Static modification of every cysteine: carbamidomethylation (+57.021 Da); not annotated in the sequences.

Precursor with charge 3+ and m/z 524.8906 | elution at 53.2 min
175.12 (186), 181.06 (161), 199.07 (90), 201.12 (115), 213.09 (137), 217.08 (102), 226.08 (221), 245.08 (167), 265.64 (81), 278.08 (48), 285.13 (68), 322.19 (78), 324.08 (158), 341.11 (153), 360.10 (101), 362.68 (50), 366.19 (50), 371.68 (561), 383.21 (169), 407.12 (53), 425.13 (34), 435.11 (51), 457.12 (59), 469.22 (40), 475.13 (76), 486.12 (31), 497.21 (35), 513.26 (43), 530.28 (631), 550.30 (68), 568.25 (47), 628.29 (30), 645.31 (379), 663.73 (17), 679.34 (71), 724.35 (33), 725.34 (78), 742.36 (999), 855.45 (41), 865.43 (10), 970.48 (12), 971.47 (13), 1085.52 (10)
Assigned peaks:
y1 +R	175.12
y3 +HA	383.21
y4 +F	530.28
y4++	265.64
y5 +D	645.31
y6 +P	742.36
y6++	371.68
y7 +I	855.45
y8 +D	970.48
y3-NH3	366.19
y4-NH3	513.26
y5-NH3	628.29
y6-H2O	724.35
y6-NH3	725.34
y6-H2O++	362.68
b2-H2O	226.08
b3-H2O	341.11
internal PD	213.09
internal DE-CO	217.08
internal DE	245.08
internal FH	285.13
internal DED	360.10
internal DEDD	475.13
internal PDFH	497.21
internal PDFHA	568.25
Leading candidate: ENDEDDIPDFHAR - secure, 99%
Calculated monoisotopic mass: 1571.6488 Da; Source protein: Fibrinogen alpha chain isoform X1 (fga, A0A1S3SBW9); Protein positions: 462-474; Observed mass: 1571.650 Da; Stretches of unproven order: E1-D5, H11-A12

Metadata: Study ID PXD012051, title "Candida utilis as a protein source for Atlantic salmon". The biological material was derived from Salmo salar. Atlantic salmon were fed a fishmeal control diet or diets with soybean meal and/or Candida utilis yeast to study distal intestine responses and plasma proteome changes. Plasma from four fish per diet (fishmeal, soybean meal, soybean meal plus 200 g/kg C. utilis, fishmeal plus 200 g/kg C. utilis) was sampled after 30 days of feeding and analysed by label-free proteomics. Plasma diluted to 40 µg protein, in-solution trypsin digestion, ZipTip C18 cleanup; nanoLC on 50 cm Acclaim PepMap C18 coupled to Q Exactive, DDA top-10 HCD, label-free MS1 quantification with MaxQuant. Sample conditions: material: blood plasma. Cleavage enzyme: trypsin. Which instrument? Q Exactive.